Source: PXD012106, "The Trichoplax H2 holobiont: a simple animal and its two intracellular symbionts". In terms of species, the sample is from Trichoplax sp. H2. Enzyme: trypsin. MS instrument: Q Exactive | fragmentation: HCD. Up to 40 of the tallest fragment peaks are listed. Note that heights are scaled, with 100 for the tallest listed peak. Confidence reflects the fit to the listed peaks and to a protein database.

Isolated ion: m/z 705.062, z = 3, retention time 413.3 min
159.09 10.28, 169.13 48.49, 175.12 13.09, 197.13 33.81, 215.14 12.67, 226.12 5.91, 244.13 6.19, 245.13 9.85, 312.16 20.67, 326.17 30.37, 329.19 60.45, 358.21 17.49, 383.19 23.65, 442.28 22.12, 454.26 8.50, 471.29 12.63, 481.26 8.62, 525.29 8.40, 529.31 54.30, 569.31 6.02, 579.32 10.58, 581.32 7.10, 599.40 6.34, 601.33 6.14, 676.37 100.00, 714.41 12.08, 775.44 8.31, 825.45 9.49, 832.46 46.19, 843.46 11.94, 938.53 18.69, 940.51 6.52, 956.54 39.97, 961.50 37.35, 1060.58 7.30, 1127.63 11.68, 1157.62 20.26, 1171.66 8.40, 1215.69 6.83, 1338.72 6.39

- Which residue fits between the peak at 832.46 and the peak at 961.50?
  A residue mass of 129.04, that of glutamate (E), matches the observed gap of 129.04.

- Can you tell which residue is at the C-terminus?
  Arginine [R].

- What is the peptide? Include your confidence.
  ELDKPFLLPVEGVFSIPGR
ID confidence: almost certain
Alternatives: -

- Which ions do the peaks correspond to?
  169.13 internal-PV-CO; 175.12 y1; 197.13 internal-PV; 215.14 a2; 244.13 internal-DK; 245.13 internal-PF; 312.16 y3-NH3; 326.17 internal-PVE; 329.19 y3; 358.21 internal-PFL; 383.19 internal-PVEG; 442.28 y4; 454.26 internal-LDKP; 471.29 internal-PFLL; 481.26 y9++; 529.31 y5; 579.32 y11++; 676.37 y6; 775.44 y7; 825.45 b7-H2O; 832.46 y8; 843.46 b7; 938.53 b8-H2O; 956.54 b8; 961.50 y9; 1157.62 y11; 1338.72 b12